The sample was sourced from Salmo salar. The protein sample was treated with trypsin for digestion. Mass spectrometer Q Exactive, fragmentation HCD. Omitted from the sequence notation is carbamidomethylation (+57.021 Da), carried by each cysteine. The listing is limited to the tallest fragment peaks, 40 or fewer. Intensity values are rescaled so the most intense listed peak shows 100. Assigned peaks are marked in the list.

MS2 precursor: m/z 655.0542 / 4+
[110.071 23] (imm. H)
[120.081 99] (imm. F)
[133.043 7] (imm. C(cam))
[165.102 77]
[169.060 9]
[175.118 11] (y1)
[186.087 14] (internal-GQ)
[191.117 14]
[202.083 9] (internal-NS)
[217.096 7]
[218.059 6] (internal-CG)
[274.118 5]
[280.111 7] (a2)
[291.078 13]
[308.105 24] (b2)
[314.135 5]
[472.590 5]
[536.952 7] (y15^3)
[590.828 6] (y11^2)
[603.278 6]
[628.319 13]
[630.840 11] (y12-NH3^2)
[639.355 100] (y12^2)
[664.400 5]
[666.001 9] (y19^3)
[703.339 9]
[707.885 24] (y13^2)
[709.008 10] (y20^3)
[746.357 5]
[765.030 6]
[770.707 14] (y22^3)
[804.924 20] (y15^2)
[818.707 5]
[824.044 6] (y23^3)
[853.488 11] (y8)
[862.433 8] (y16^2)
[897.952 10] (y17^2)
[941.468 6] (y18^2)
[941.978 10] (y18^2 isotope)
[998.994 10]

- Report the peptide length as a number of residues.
  Peptide length = 24 residues.

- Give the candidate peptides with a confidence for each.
  * FCGQENSADGHHPGNRPLLSPGNR, 0.99

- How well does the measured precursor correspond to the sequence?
  Theoretical m/z = 655.0573, thus error = -4.7 ppm.

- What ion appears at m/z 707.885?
  That's y13^2 at m/z 707.885, in other words the last 13 residues (HPGNRPLLSPGNR), charge 2+.